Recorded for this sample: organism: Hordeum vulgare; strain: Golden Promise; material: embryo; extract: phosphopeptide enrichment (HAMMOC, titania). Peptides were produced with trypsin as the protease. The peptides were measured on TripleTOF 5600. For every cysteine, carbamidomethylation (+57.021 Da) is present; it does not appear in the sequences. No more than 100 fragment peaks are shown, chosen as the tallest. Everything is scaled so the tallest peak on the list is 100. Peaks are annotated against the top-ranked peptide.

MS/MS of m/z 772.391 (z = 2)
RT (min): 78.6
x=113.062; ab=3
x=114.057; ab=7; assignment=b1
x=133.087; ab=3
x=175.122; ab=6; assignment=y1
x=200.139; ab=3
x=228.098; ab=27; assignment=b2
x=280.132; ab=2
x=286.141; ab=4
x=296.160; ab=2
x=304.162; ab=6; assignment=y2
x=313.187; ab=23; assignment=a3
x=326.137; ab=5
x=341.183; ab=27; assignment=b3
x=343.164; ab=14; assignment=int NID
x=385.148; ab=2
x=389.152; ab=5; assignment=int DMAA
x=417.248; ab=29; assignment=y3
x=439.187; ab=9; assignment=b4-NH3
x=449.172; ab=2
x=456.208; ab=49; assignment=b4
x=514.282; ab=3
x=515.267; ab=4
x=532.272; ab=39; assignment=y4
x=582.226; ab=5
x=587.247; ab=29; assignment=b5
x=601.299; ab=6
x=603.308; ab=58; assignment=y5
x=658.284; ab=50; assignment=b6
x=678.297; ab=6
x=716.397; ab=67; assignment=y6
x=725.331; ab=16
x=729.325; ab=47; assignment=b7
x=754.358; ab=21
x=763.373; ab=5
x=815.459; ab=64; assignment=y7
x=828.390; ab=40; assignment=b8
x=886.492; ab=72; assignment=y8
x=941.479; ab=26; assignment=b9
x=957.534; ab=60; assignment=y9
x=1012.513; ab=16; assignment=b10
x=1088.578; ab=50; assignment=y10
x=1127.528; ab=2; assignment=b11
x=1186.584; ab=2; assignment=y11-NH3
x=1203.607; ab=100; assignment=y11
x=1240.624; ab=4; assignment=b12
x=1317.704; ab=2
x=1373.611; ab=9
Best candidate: [+42.0106]-ANIDMAAVLADLER [very high, 99%]
Elemental formula: C65H110N18O23S | Monoisotopic mass: 1542.7712 Da | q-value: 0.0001 | Measured neutral mass: 1542.767 Da | Stretches of unproven order: none